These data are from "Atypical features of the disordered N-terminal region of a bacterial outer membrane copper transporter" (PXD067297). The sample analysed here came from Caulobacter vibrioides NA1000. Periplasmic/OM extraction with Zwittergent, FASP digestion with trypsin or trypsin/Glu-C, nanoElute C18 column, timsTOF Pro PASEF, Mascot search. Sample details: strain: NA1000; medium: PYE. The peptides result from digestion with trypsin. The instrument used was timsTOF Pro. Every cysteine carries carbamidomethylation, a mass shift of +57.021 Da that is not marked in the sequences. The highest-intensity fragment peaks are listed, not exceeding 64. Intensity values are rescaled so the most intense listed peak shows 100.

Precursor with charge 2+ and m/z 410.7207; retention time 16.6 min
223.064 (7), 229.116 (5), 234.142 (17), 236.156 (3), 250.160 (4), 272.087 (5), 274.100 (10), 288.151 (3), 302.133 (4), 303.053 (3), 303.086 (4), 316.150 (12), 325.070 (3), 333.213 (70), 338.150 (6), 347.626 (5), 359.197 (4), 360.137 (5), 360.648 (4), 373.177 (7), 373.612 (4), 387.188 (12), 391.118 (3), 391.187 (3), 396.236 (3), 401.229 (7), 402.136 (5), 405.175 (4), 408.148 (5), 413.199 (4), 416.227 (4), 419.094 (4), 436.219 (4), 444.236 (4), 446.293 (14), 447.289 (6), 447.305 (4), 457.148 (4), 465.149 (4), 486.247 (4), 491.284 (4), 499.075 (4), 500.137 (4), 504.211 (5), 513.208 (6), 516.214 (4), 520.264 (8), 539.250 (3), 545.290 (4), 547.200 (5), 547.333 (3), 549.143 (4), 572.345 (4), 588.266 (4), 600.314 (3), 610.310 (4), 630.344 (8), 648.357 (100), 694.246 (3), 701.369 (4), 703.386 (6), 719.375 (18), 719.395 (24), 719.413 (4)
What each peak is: 234.142 y2 +SK; 333.213 y3 +V; 446.293 y4 +L; 648.357 y6 +SD; 719.395 y7 +A; 630.344 y6-H2O; 701.369 y7-H2O; 229.116 internal-DL; 316.150 internal-SDL; 387.188 internal-ASDL
Call: TASDLVSK (near certain)
Modifications: none
Elemental formula: C34H61N9O14
Explained intensity: 51%
Bonds covered: 5 of 7
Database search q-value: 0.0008